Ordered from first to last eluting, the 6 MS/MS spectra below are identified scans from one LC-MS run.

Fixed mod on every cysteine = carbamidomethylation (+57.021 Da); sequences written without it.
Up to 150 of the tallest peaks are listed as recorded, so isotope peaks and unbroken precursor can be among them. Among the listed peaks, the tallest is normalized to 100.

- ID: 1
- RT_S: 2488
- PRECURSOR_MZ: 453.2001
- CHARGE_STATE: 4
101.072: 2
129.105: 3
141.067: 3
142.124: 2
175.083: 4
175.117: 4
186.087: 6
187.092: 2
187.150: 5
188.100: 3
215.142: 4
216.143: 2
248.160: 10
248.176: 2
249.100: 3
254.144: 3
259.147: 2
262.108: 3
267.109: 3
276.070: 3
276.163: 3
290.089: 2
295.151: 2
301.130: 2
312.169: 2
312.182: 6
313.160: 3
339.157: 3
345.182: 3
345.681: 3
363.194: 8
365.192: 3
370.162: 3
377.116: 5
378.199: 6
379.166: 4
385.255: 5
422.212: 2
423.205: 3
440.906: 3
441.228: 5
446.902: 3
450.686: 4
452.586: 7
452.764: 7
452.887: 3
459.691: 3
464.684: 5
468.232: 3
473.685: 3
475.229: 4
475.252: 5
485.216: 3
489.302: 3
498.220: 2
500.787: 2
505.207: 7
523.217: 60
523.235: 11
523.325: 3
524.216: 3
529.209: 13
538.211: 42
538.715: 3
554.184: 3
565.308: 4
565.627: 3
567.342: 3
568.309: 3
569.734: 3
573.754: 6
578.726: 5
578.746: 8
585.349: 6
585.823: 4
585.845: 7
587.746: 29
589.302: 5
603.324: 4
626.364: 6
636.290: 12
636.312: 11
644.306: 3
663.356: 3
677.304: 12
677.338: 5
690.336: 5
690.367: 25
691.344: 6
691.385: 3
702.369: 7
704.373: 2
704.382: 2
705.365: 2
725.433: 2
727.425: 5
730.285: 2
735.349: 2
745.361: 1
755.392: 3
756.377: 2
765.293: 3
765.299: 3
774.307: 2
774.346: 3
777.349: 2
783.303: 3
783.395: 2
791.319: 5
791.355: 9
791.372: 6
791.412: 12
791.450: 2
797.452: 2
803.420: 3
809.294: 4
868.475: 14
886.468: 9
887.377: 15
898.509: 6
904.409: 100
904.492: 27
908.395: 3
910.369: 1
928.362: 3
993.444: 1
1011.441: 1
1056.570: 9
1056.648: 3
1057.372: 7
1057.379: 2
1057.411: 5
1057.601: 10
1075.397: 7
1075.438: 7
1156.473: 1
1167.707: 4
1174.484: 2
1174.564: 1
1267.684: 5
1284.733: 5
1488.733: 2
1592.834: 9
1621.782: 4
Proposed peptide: EHEYHSYEVLCDTK (99%)
Peak assignments:
523.217 y4
538.211 b8++
587.746 b9++
529.209 b8-H2O++
636.312 y5
248.160 y2
578.746 b9-H2O++
363.194 y3
1075.397 b8
505.207 y4-H2O
464.684 b7-H2O++
1057.411 b8-H2O
473.685 b7++
524.216 y4 13C
783.303 b6
765.293 b6-H2O
249.100 b2-H2O
262.108 y4++
267.109 b2
345.182 y3-H2O
928.362 b7-H2O
538.715 b8++ 13C
1174.484 b9
1156.473 b9-H2O

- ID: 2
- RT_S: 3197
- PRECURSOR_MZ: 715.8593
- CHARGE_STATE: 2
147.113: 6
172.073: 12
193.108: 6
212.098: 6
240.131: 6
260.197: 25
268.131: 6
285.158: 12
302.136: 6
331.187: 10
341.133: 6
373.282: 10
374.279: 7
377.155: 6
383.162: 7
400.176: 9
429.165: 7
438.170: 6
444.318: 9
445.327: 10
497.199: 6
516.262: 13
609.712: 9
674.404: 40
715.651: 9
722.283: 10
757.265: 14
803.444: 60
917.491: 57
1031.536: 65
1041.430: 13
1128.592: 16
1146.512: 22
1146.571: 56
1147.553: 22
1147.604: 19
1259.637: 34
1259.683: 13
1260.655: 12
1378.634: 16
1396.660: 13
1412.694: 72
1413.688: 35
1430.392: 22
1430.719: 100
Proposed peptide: GNLDNNETEAIIK (99%)
Peak assignments:
1430.719 parent
1031.536 y9
803.444 y7
917.491 y8
1146.571 y10
674.404 y6
1259.637 y11
260.197 y2
1041.430 b10-NH3
516.262 y9++
172.073 b2
285.158 b3
373.282 y3
444.318 y4
400.176 b4
383.162 b4-NH3
497.199 b5-NH3
147.113 y1
268.131 b3-NH3
302.136 TEA internal

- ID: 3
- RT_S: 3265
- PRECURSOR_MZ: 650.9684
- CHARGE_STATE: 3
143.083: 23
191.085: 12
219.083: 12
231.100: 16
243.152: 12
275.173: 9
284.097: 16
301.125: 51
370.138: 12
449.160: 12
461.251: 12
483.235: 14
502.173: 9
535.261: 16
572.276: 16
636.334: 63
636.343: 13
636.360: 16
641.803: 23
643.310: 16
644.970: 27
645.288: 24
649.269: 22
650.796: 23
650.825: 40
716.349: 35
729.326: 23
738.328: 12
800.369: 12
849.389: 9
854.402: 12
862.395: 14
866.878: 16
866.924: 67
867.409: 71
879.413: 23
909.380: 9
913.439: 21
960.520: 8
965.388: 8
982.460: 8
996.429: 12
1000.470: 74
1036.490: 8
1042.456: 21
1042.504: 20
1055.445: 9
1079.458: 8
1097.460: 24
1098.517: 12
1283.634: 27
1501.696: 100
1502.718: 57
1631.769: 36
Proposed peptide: SMTEAFNKYQDPTYQK (99%)
Peak assignments:
866.924 y14++
636.334 y5
1502.718 y12
1631.769 y13
716.349 y11++
644.970 parent-H2O+++
645.288 parent-NH3+++
879.413 y7
649.269 b6-H2O
1042.504 y8
862.395 y7-NH3
191.085 a2
219.083 b2
461.251 AFNK internal
275.173 y2
1055.445 b9-NH3

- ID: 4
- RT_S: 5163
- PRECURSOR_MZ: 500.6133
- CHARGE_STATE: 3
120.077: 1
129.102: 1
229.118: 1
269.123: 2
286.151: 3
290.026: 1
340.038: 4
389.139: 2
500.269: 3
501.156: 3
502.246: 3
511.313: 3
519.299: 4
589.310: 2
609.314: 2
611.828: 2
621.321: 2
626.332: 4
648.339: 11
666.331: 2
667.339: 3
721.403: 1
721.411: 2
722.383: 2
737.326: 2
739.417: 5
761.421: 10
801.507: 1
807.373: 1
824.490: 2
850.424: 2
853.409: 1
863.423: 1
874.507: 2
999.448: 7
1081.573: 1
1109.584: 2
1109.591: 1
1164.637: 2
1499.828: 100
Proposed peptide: ERPKDLLEQMIK (99%)
Peak assignments:
1499.828 parent
648.339 y5
761.421 y6
739.417 b6
626.332 b5
519.299 y4
286.151 b2
874.507 y7
722.383 b6-NH3
269.123 b2-NH3
611.828 b10-H2O++
129.102 y1-H2O
721.403 b6-H2O
1109.591 b9

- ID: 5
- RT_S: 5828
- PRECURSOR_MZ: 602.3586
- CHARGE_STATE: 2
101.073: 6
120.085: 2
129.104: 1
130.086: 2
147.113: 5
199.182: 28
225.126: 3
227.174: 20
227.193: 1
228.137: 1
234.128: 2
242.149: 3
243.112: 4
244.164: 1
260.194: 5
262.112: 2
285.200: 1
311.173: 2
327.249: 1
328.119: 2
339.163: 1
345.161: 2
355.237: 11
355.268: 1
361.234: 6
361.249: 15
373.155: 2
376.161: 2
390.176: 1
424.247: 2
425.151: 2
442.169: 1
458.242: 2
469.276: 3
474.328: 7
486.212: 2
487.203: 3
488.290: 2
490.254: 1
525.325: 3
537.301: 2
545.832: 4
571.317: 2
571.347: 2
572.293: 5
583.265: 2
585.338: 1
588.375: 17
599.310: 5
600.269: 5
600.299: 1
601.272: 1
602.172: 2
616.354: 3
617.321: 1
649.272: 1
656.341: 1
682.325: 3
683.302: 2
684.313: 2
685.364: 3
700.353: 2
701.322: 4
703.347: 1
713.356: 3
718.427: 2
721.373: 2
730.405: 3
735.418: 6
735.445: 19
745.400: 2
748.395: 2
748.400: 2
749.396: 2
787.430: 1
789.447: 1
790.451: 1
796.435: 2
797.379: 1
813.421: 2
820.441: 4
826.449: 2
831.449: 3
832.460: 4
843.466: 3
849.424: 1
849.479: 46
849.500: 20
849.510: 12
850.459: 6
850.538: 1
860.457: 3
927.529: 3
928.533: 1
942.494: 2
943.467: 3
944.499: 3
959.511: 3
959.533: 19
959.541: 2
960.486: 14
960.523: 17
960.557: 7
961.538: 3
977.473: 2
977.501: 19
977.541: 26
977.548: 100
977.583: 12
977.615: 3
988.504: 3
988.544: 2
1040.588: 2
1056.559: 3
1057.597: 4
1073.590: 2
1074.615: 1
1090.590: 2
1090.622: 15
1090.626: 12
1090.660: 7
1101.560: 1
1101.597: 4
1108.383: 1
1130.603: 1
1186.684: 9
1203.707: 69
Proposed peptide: ILQNFNLTLK (99%)
Peak assignments:
1203.707 parent
849.479 y7
199.182 a2
977.541 y8
227.174 b2
735.445 y6
959.533 y8-H2O
960.523 y8-NH3
588.375 y5
361.249 y3
1090.626 y9
355.237 b3
474.328 y4
260.194 y2
599.310 b5-NH3
147.113 y1
1057.597 b9
832.460 y7-NH3
843.466 b7
616.354 b5
713.356 b6-NH3
469.276 b4
826.449 b7-NH3
571.347 y5-NH3
537.301 y9-NH3++
718.427 y6-NH3
1073.590 y9-NH3
1040.588 b9-NH3
376.161 NFN internal
130.086 y1-NH3
390.176 QNF internal
129.104 y1-H2O

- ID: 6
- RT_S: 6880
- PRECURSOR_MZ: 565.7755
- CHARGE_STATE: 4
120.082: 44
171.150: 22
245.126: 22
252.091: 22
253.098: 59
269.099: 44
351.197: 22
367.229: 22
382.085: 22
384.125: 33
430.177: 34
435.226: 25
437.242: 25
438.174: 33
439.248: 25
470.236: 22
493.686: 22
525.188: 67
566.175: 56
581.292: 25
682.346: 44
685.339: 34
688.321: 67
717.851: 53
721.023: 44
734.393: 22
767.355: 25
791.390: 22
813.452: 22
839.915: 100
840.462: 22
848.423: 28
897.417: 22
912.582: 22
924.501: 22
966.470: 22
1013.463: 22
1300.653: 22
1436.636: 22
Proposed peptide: VVMHDPFAMRPFFGYNFGK (90%)
Peak assignments:
839.915 y14++
717.851 y12++
120.082 immonium F
682.346 y11++
721.023 y18+++
685.339 y6
351.197 y3
791.390 y13++
171.150 a2
897.417 b8

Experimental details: The sample originates from Fasciola hepatica. Cleaved with trypsin.